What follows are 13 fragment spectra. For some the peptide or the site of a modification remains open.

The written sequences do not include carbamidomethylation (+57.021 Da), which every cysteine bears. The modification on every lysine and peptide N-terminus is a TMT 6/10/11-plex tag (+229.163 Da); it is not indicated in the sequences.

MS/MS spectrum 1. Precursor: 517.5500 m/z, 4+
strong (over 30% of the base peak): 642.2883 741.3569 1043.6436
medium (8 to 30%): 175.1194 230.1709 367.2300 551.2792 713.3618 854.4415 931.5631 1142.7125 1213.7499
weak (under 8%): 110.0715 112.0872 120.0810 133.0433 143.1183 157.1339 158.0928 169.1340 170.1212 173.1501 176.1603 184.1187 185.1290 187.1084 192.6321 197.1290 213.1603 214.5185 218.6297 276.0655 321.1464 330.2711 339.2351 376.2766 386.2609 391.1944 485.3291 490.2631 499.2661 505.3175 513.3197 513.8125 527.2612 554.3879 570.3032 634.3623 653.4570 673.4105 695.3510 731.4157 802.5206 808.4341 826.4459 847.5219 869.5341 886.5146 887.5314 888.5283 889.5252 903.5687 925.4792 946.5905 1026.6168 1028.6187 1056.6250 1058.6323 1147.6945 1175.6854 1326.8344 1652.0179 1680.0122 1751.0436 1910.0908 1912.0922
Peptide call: HCDVLAVPVKVTDR
Match confidence: 99%
Also possible: none
Formula: C85[13C]8H157N23[15N]2O25S; Calculated monoisotopic mass: 2066.1712 Da; Precursor error: -0.2 ppm
Fragment annotation:
m/z 110.0715: immonium H
m/z 112.0872: immonium R-NH3
m/z 133.0433: immonium C(cam)
m/z 157.1339: internal-LA-CO
m/z 158.0928: y1-NH3
m/z 169.1340: internal-VP-CO
m/z 175.1194: y1
m/z 184.1187: b1++
m/z 185.1290: internal-LA
m/z 197.1290: internal-VP
m/z 213.1603: internal-VL
m/z 230.1709: tag ion
m/z 276.0655: internal-CD
m/z 339.2351: a1
m/z 367.2300: b1
m/z 391.1944: y3
m/z 490.2631: y4
m/z 499.2661: a2
m/z 513.3197: y7-H2O++
m/z 513.8125: y7-NH3++
m/z 527.2612: b2
m/z 554.3879: internal-PVK
m/z 642.2883: b3
m/z 653.4570: internal-VPVK
m/z 673.4105: internal-KVTD
m/z 713.3618: a4
m/z 741.3569: b4
m/z 826.4459: a5
m/z 847.5219: y5
m/z 854.4415: b5
m/z 869.5341: internal-PVKVTD
m/z 889.5252: b12++
m/z 925.4792: b6
m/z 946.5905: y6
m/z 1026.6168: y7-NH3
m/z 1043.6436: y7
m/z 1142.7125: y8
m/z 1213.7499: y9
m/z 1326.8344: y10

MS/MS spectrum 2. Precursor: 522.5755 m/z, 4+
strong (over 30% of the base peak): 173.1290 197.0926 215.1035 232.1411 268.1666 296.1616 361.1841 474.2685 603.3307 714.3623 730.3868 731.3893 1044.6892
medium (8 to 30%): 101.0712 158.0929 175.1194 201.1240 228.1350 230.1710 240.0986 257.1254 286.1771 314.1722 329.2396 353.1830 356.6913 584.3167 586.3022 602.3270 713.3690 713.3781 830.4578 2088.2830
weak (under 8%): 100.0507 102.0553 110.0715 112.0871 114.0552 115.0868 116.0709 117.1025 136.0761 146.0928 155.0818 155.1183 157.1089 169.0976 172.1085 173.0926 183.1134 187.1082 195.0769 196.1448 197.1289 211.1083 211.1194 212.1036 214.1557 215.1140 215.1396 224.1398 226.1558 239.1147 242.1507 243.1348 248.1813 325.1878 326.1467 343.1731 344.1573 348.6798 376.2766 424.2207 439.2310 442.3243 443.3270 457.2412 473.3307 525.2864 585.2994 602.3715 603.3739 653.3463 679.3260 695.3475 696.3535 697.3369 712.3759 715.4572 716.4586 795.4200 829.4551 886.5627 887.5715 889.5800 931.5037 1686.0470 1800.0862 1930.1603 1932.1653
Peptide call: ELKLKEGAENLR
Match confidence: 45%
Also possible: ELKIKEGAENLR (45%)
Mass alone cannot separate the I and L versions.
Fragment annotation (top candidate):
m/z 102.0553: immonium E
m/z 112.0871: immonium R-NH3
m/z 157.1089: y1-H2O
m/z 158.0929: y1-NH3
m/z 175.1194: y1
m/z 230.1710: tag ion
m/z 584.3167: y5-H2O
m/z 585.2994: y5-NH3
m/z 602.3270: y5
m/z 1686.0470: b9
m/z 1800.0862: b10

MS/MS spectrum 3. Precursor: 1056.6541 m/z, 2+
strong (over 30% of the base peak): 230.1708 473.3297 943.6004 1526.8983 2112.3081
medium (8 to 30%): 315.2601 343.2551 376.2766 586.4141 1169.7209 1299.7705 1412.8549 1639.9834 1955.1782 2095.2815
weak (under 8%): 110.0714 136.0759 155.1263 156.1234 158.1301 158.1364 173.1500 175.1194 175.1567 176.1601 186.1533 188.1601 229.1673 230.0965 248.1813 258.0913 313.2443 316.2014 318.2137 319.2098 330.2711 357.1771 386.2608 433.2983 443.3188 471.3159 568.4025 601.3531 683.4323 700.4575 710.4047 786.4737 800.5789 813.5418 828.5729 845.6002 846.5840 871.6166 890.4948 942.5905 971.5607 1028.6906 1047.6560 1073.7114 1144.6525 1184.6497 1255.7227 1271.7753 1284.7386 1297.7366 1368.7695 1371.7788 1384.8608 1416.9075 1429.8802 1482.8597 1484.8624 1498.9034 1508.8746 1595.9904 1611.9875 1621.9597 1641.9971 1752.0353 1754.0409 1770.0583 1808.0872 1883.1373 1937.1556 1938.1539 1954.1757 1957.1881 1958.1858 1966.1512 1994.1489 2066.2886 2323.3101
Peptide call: IQKDINELNLPK
Match confidence: 99%
Also possible: none
Formula: C87[13C]12H169N20[15N]3O26; Calculated monoisotopic mass: 2111.2923 Da; Precursor error: +0.6 ppm
Fragment annotation:
m/z 230.1708: tag ion
m/z 315.2601: a1
m/z 343.2551: b1
m/z 357.1771: internal-INE
m/z 376.2766: y1
m/z 443.3188: a2
m/z 471.3159: b2
m/z 473.3297: y2
m/z 568.4025: y3-H2O
m/z 586.4141: y3
m/z 601.3531: internal-QKD
m/z 683.4323: y4-NH3
m/z 700.4575: y4
m/z 800.5789: a3
m/z 813.5418: y5
m/z 828.5729: b3
m/z 942.5905: y6
m/z 943.6004: b4
m/z 1047.6560: parent-H2O++
m/z 1169.7209: y8
m/z 1271.7753: a7
m/z 1284.7386: y9
m/z 1299.7705: b7
m/z 1384.8608: a8
m/z 1412.8549: b8
m/z 1498.9034: a9
m/z 1508.8746: b9-H2O
m/z 1526.8983: b9
m/z 1611.9875: a10
m/z 1621.9597: b10-H2O
m/z 1639.9834: b10
m/z 1641.9971: y10
m/z 1752.0353: y11-H2O
m/z 1770.0583: y11
m/z 2112.3081: parent

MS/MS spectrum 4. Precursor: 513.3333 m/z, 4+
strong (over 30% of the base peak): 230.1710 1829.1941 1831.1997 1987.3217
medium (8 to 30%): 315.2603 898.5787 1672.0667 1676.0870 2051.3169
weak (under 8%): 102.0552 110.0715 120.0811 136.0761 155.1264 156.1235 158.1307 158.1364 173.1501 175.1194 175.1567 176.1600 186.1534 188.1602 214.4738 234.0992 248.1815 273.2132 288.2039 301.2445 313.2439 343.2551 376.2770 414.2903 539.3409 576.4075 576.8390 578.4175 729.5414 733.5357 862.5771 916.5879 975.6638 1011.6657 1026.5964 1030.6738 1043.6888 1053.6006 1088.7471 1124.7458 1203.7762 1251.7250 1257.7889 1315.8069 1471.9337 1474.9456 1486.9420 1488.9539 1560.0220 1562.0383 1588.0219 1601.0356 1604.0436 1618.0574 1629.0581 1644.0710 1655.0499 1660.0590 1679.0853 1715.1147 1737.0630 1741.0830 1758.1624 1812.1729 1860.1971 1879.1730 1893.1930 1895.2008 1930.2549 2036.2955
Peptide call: IM[+15.9949]KDILEKK
Match confidence: 90%
Also possible: none
Formula: C82[13C]16H172N16[15N]4O23S; Calculated monoisotopic mass: 2049.3043 Da; Precursor error: -0.1 ppm
Fragment annotation:
m/z 102.0552: immonium E
m/z 230.1710: tag ion
m/z 315.2603: a1
m/z 343.2551: b1
m/z 376.2770: y1
m/z 733.5357: y2
m/z 862.5771: y3
m/z 898.5787: b4-CH4SO
m/z 975.6638: y4
m/z 1011.6657: b5-CH4SO
m/z 1088.7471: y5
m/z 1124.7458: b6-CH4SO
m/z 1203.7762: y6
m/z 1644.0710: y8-CH4SO

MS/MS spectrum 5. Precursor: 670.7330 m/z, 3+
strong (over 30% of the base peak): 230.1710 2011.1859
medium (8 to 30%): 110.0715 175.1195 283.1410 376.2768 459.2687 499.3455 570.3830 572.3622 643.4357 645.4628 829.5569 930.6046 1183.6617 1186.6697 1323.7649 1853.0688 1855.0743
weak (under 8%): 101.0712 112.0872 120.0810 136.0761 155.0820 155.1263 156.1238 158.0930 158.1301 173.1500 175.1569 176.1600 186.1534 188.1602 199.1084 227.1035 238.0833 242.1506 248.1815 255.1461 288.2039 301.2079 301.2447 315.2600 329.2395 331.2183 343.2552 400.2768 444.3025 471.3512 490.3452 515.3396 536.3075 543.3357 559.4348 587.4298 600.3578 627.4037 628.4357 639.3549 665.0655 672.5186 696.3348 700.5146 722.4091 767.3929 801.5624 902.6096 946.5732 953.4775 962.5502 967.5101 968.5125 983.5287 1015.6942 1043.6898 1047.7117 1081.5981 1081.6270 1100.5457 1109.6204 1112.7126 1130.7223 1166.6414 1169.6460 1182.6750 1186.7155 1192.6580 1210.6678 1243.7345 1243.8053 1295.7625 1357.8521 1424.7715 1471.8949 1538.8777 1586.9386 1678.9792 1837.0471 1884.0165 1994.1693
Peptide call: KLETLSLNNNHLR
Match confidence: 99%
Also possible: none
Formula: C82[13C]8H154N24[15N]2O25; Calculated monoisotopic mass: 2009.1788 Da; Precursor error: -0.8 ppm
Fragment annotation:
m/z 110.0715: immonium H
m/z 112.0872: immonium R-NH3
m/z 158.0930: y1-NH3
m/z 175.1195: y1
m/z 230.1710: tag ion
m/z 288.2039: y2
m/z 559.4348: a1
m/z 587.4298: b1
m/z 665.0655: parent-NH3+++
m/z 672.5186: a2
m/z 700.5146: b2
m/z 767.3929: y6
m/z 801.5624: a3
m/z 829.5569: b3
m/z 902.6096: a4
m/z 930.6046: b4
m/z 967.5101: y8
m/z 968.5125: y8 M+1
m/z 1015.6942: a5
m/z 1043.6898: b5
m/z 1112.7126: b6-H2O
m/z 1130.7223: b6
m/z 1243.8053: b7
m/z 1357.8521: b8
m/z 1471.8949: b9

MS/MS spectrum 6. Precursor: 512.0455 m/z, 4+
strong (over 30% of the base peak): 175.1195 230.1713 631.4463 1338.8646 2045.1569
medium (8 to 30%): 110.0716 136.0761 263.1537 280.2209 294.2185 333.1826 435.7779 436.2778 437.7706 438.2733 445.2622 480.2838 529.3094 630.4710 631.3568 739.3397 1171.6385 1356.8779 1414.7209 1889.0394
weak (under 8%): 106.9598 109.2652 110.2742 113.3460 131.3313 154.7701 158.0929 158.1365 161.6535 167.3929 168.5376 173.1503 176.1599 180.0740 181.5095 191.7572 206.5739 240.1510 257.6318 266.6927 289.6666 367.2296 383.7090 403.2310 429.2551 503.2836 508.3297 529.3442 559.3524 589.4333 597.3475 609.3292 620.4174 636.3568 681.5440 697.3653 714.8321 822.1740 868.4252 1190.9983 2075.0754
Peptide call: KAPDADDQDVKR
Match confidence: 99%
Also possible: none
Formula: C79[13C]12H152N21[15N]3O28; Calculated monoisotopic mass: 2044.1522 Da; Precursor error: +0.4 ppm
Fragment annotation:
m/z 158.0929: y1-NH3
m/z 175.1195: y1
m/z 230.1713: tag ion
m/z 266.6927: y2++
m/z 294.2185: b1++
m/z 429.2551: y5-NH3++
m/z 435.7779: b4++
m/z 436.2778: b4++ M+1
m/z 437.7706: y5++
m/z 630.4710: a2
m/z 631.4463: y3
m/z 1171.6385: b7
m/z 1414.7209: b9
m/z 2045.1569: parent

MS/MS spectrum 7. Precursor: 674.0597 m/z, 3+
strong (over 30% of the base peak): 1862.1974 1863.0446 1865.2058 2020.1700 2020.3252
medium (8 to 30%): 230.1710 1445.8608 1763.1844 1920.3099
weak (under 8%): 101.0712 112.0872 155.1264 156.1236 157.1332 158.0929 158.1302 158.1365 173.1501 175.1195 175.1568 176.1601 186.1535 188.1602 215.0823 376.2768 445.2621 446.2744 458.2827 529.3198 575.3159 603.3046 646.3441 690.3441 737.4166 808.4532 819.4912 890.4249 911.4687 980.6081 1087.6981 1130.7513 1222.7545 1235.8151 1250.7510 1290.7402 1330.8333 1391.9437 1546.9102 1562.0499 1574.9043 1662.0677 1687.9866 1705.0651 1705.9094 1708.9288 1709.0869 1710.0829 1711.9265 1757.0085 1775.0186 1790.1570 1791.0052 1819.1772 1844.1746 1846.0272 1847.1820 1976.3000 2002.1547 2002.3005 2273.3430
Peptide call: GKKEAEDELSAR
Match confidence: 90%
Also possible: none
Formula: C78[13C]12H153N20[15N]3O28; Calculated monoisotopic mass: 2019.1569 Da; Precursor error: +0.2 ppm
Fragment annotation:
m/z 112.0872: immonium R-NH3
m/z 158.0929: y1-NH3
m/z 175.1195: y1
m/z 230.1710: tag ion
m/z 446.2744: y4
m/z 575.3159: y5
m/z 690.3441: y6
m/z 890.4249: y8
m/z 1130.7513: b4
m/z 1330.8333: b6
m/z 1445.8608: b7
m/z 1546.9102: a8
m/z 1574.9043: b8
m/z 1687.9866: b9
m/z 1757.0085: b10-H2O
m/z 1775.0186: b10
m/z 2020.1700: parent

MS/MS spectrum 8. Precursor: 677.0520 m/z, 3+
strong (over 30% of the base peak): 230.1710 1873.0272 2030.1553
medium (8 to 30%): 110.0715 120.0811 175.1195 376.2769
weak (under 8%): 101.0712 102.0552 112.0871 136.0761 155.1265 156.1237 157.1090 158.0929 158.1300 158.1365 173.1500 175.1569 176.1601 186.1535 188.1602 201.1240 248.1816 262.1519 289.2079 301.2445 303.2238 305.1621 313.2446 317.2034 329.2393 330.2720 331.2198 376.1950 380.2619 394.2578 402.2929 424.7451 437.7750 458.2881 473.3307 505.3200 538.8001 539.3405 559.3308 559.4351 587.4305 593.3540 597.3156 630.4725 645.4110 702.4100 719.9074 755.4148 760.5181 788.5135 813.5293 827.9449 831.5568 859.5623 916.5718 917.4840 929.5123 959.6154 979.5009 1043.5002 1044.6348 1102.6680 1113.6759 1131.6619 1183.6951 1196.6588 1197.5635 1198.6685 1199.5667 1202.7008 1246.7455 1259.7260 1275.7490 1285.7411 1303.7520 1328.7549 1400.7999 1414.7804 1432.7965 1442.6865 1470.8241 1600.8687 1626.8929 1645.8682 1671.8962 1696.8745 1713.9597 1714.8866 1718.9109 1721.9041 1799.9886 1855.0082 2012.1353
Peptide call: SLEAASEKYSEK
Match confidence: 90%
Also possible: none
Formula: C81[13C]12H152N17[15N]3O29; Calculated monoisotopic mass: 2028.1348 Da; Precursor error: -0.3 ppm
Fragment annotation:
m/z 102.0552: immonium E
m/z 136.0761: immonium Y
m/z 230.1710: tag ion
m/z 289.2079: a1
m/z 317.2034: b1
m/z 376.2769: y1
m/z 402.2929: a2
m/z 505.3200: y2
m/z 559.3308: b3
m/z 755.4148: y4
m/z 917.4840: b7
m/z 1328.7549: y7
m/z 1470.8241: y9

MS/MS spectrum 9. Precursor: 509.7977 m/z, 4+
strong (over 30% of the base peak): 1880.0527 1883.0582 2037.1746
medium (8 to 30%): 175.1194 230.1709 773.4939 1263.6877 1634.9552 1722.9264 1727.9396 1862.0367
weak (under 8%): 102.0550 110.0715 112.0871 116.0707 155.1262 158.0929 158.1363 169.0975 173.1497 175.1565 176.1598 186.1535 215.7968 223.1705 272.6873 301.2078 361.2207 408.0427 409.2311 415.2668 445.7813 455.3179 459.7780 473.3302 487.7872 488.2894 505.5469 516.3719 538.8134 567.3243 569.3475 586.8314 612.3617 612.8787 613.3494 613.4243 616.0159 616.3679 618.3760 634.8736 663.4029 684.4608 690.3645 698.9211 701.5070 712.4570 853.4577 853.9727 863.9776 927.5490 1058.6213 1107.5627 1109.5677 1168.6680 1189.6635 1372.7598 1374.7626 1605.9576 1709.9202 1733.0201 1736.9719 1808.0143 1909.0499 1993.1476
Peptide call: AKDGSGTGGSKVER
Match confidence: 90%
Also possible: none
Formula: C77[13C]12H153N22[15N]3O28; Calculated monoisotopic mass: 2035.1631 Da; Precursor error: -0.7 ppm
Fragment annotation:
m/z 102.0550: immonium E
m/z 112.0871: immonium R-NH3
m/z 158.0929: y1-NH3
m/z 175.1194: y1
m/z 230.1709: tag ion
m/z 301.2078: b1
m/z 487.7872: b6++
m/z 488.2894: b6++ M+1
m/z 505.5469: parent-NH3++++
m/z 773.4939: b3
m/z 1189.6635: b9
m/z 1263.6877: y11
m/z 1733.0201: b12

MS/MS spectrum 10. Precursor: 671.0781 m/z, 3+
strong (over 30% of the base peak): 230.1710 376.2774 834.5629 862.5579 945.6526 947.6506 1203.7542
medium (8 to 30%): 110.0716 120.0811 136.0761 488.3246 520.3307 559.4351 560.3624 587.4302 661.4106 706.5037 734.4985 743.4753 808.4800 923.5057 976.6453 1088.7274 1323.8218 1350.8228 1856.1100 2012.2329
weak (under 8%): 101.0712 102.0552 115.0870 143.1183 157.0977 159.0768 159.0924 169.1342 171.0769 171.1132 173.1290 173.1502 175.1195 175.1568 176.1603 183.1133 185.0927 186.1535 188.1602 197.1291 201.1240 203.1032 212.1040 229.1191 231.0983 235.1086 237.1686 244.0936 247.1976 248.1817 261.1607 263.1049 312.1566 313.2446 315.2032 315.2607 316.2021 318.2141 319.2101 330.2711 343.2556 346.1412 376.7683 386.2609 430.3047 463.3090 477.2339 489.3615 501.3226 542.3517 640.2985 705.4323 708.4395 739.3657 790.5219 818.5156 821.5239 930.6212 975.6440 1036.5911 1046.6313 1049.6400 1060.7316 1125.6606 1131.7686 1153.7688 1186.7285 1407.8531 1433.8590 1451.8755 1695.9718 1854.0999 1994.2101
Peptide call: KFQILDFTSPK
Match confidence: 99%
Also possible: none
Formula: C87[13C]12H158N17[15N]3O23; Calculated monoisotopic mass: 2010.2122 Da; Precursor error: +0.1 ppm
Fragment annotation:
m/z 101.0712: immonium Q
m/z 120.0811: immonium F
m/z 157.0977: internal-SP-CO
m/z 185.0927: internal-SP
m/z 201.1240: internal-LD-CO
m/z 229.1191: internal-LD
m/z 230.1710: tag ion
m/z 235.1086: internal-DF-CO
m/z 237.1686: y2++
m/z 263.1049: internal-DF
m/z 376.2774: y1
m/z 477.2339: internal-LDFT
m/z 488.3246: b4++
m/z 542.3517: y3-H2O
m/z 559.4351: a1
m/z 560.3624: y3
m/z 587.4302: b1
m/z 661.4106: y4
m/z 706.5037: a2
m/z 734.4985: b2
m/z 808.4800: y5
m/z 834.5629: a3
m/z 862.5579: b3
m/z 923.5057: y6
m/z 947.6506: a4
m/z 975.6440: b4
m/z 1036.5911: y7
m/z 1060.7316: a5
m/z 1088.7274: b5
m/z 1186.7285: b6-NH3
m/z 1203.7542: b6
m/z 1350.8228: b7
m/z 1433.8590: b8-H2O
m/z 1451.8755: b8

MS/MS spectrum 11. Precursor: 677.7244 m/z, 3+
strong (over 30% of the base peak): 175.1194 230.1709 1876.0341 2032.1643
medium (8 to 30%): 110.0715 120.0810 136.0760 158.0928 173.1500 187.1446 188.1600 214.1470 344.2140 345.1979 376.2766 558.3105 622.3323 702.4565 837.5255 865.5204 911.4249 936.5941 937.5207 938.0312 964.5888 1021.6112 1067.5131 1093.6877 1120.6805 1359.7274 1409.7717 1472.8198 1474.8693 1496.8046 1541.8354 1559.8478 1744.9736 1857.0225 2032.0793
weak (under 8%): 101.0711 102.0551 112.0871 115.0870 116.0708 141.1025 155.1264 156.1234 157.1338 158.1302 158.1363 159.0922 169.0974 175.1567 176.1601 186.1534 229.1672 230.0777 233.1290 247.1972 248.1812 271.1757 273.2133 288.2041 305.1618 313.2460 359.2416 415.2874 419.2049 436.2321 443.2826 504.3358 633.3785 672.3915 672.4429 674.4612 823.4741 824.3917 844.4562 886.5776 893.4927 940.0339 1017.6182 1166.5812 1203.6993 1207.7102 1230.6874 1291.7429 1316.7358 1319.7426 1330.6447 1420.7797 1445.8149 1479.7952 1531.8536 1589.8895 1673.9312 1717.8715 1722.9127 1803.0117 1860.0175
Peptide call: NVDSNNKELSIAIR
Match confidence: 99%
Also possible: none
Formula: C81[13C]8H153N23[15N]2O28; Calculated monoisotopic mass: 2030.1526 Da; Precursor error: -0.6 ppm
Fragment annotation:
m/z 102.0551: immonium E
m/z 112.0871: immonium R-NH3
m/z 158.0928: y1-NH3
m/z 175.1194: y1
m/z 230.1709: tag ion
m/z 271.1757: y2-NH3
m/z 288.2041: y2
m/z 344.2140: b1
m/z 359.2416: y3
m/z 415.2874: a2
m/z 443.2826: b2
m/z 558.3105: b3
m/z 672.4429: y6
m/z 1230.6874: b7
m/z 1359.7274: b8
m/z 1472.8198: b9
m/z 1531.8536: a10
m/z 1541.8354: b10-H2O
m/z 1559.8478: b10

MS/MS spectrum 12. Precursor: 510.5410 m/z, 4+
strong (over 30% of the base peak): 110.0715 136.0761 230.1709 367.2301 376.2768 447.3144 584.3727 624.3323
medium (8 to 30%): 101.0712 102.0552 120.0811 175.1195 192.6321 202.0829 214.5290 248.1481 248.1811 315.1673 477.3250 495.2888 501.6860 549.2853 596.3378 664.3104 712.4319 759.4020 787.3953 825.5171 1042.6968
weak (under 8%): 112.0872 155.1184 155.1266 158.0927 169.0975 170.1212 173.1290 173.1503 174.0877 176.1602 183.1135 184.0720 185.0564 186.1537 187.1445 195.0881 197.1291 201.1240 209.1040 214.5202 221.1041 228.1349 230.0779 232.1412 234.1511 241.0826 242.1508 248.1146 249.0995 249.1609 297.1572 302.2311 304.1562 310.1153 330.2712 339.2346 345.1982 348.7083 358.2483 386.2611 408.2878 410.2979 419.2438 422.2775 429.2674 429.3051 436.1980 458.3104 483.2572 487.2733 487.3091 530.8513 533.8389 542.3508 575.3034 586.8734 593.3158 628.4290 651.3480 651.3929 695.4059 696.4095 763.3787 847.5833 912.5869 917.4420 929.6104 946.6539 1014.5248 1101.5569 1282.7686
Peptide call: HQEYLNSILQHAK
Match confidence: 99%
Also possible: none
Formula: C86[13C]8H149N23[15N]2O25; Calculated monoisotopic mass: 2038.1366 Da; Precursor error: -0.8 ppm
Fragment annotation:
m/z 101.0712: immonium Q
m/z 102.0552: immonium E
m/z 110.0715: immonium H
m/z 136.0761: immonium Y
m/z 173.1290: internal-SI-CO
m/z 174.0877: internal-NS-CO
m/z 183.1135: internal-SI-H2O
m/z 184.0720: internal-NS-H2O
m/z 201.1240: internal-SI
m/z 202.0829: internal-NS
m/z 209.1040: internal-HA
m/z 228.1349: internal-LN
m/z 230.1709: tag ion
m/z 242.1508: internal-LQ
m/z 248.1481: b2++
m/z 297.1572: internal-LNS-H2O
m/z 304.1562: b3-NH3++
m/z 315.1673: internal-LNS
m/z 339.2346: a1
m/z 367.2301: b1
m/z 376.2768: y1
m/z 429.3051: y2-H2O
m/z 447.3144: y2
m/z 495.2888: b2
m/z 584.3727: y3
m/z 596.3378: a3
m/z 624.3323: b3
m/z 695.4059: y4-NH3
m/z 712.4319: y4
m/z 759.4020: a4
m/z 787.3953: b4
m/z 825.5171: y5
m/z 1014.5248: b6
m/z 1101.5569: b7

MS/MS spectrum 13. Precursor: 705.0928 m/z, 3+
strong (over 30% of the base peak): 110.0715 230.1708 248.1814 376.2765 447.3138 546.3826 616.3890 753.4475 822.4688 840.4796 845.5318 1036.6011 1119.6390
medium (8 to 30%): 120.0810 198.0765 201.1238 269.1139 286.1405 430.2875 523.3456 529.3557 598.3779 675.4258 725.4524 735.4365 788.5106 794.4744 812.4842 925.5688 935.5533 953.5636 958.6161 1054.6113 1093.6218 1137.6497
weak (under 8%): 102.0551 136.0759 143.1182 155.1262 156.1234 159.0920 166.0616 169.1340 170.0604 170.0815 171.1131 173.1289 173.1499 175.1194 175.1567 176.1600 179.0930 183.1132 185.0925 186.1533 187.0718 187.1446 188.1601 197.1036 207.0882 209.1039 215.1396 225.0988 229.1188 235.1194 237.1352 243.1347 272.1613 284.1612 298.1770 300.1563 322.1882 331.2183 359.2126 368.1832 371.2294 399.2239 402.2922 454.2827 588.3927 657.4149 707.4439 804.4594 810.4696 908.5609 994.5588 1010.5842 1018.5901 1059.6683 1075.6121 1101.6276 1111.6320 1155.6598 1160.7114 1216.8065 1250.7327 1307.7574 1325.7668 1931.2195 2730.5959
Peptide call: TVVSHSLTTLGLEVAK
Match confidence: 99%
Also possible: none
Formula: C89[13C]8H167N21[15N]2O28; Calculated monoisotopic mass: 2112.2560 Da; Precursor error: +0.3 ppm
Fragment annotation:
m/z 102.0551: immonium E
m/z 110.0715: immonium H
m/z 143.1182: internal-LG-CO
m/z 171.1131: internal-LG
m/z 173.1289: internal-SL-CO
m/z 183.1132: internal-SL-H2O
m/z 187.1446: internal-LT-CO
m/z 197.1036: internal-SH-CO
m/z 201.1238: internal-SL
m/z 207.0882: internal-SH-H2O
m/z 215.1396: internal-LT
m/z 225.0988: internal-SH
m/z 229.1188: internal-EV
m/z 230.1708: tag ion
m/z 243.1347: internal-LE
m/z 272.1613: internal-TLG
m/z 300.1563: internal-GLE
m/z 331.2183: b1
m/z 376.2765: y1
m/z 399.2239: internal-GLEV
m/z 402.2922: a2
m/z 430.2875: b2
m/z 447.3138: y2
m/z 529.3557: b3
m/z 546.3826: y3
m/z 588.3927: a4
m/z 598.3779: b4-H2O
m/z 616.3890: b4
m/z 657.4149: y4-H2O
m/z 675.4258: y4
m/z 725.4524: a5
m/z 735.4365: b5-H2O
m/z 753.4475: b5
m/z 788.5106: y5
m/z 812.4842: a6
m/z 822.4688: b6-H2O
m/z 840.4796: b6
m/z 845.5318: y6
m/z 925.5688: a7
m/z 935.5533: b7-H2O
m/z 953.5636: b7
m/z 958.6161: y7
m/z 1036.6011: b8-H2O
m/z 1054.6113: b8
m/z 1059.6683: y8
m/z 1137.6497: b9-H2O
m/z 1155.6598: b9
m/z 1160.7114: y9
m/z 1250.7327: b10-H2O
m/z 1307.7574: b11-H2O
m/z 1325.7668: b11

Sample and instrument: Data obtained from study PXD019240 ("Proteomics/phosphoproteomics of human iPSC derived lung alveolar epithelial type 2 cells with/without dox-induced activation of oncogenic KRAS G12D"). Sampled organism(s): Homo sapiens. The proteins had been digested by trypsin. The instrument was Q Exactive HF-X. Fragment peaks have been charge-reduced to 1+ wherever their charge could be determined.